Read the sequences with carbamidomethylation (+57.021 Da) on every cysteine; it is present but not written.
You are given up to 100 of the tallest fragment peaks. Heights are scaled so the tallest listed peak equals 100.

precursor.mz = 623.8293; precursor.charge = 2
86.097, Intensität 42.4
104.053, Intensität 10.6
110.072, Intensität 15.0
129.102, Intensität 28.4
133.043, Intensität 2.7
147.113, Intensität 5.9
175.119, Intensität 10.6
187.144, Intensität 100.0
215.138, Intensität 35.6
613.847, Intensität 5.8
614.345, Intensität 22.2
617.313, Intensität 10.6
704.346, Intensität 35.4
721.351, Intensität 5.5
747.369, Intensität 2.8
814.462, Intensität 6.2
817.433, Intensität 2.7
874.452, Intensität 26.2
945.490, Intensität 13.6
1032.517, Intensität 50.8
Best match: TLSAGLSGAWQR
Certainty: 0.99
Modified residues: none
Formula: C54H87N17O17
Calculated mass: 1245.6466 Da
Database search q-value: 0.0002
Protein: OLD protein-like TOPRIM domain-containing protein (PP_3680, Q88GP0)
Location: 241-252
Protein's organism: Pseudomonas putida
Observed mass: 1245.644 Da
What each peak is:
ion	m/z
immonium L/I	86.10
y1	175.12
a2	187.14
b2	215.14
y5	617.31
y6	704.35
y7	817.43
y8	874.45
y9	945.49
y10	1032.52

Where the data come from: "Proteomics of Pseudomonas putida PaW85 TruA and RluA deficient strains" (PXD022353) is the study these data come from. The biological material was derived from Pseudomonas putida KT2440. Conditions of this sample: strain: PaW85 (KT2440 isogenic); material: whole cells; genotype: rluA deletion; medium: M9 glucose + casamino acids; time: mid-log phase. Peptides were produced with trypsin as the protease. Run on LTQ Orbitrap XL.